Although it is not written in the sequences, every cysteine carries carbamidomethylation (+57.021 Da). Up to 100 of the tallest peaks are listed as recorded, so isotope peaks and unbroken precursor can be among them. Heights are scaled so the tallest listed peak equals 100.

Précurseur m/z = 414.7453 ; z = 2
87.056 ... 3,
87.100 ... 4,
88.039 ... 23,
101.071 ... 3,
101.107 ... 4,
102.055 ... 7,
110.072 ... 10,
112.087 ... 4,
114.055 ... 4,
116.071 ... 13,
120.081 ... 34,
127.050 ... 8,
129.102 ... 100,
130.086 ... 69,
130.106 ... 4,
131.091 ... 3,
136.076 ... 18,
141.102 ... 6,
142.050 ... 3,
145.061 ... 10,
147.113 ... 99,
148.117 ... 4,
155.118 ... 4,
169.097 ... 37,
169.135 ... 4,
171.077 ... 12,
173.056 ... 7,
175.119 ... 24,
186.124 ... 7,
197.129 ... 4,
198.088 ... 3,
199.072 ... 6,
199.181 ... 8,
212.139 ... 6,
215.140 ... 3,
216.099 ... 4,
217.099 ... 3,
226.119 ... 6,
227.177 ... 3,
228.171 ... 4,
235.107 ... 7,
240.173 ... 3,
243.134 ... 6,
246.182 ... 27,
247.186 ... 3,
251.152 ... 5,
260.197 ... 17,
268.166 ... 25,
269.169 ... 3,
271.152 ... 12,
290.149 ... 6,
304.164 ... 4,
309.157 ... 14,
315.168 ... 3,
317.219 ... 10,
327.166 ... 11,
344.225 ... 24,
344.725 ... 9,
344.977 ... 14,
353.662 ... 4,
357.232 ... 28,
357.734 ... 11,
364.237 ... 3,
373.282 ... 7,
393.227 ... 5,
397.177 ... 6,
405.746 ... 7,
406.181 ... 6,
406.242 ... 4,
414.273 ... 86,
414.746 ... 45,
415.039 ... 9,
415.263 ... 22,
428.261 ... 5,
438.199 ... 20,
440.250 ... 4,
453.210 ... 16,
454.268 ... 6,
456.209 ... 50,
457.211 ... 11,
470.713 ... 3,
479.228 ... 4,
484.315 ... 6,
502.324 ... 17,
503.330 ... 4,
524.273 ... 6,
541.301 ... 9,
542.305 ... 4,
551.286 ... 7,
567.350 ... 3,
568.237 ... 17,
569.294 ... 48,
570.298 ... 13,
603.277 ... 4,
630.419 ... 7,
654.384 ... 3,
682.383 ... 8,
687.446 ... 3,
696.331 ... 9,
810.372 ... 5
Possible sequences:
1. N[-17.0265]TKIELK [40%]
Measured neutral mass: 827.476 Da
Interpreted peaks:
101.107  imm K
102.055  imm E
129.102  y1-H2O+
130.086  y1-NH3+
130.106  y1-H2O+ isotope
131.091  y1-NH3+ isotope
147.113  y1+
148.117  y1+ isotope
171.077  a2+
199.072  b2+
260.197  y2+
309.157  b3-H2O+
327.166  b3+
357.232  y6-H2O++
357.734  y6-H2O++ isotope
414.746  prec++
440.250  b4+
484.315  y4-H2O+
502.324  y4+
503.330  y4+ isotope
541.301  a5+
542.305  a5+ isotope
551.286  b5-H2O+
569.294  b5+
570.298  b5+ isotope
630.419  y5+
654.384  a6+
682.383  b6+

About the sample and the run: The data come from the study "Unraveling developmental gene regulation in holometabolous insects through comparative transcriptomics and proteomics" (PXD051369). Organism(s): Bombyx mori. Cleavage enzyme: trypsin. Acquired on Orbitrap Exploris 480 with HCD.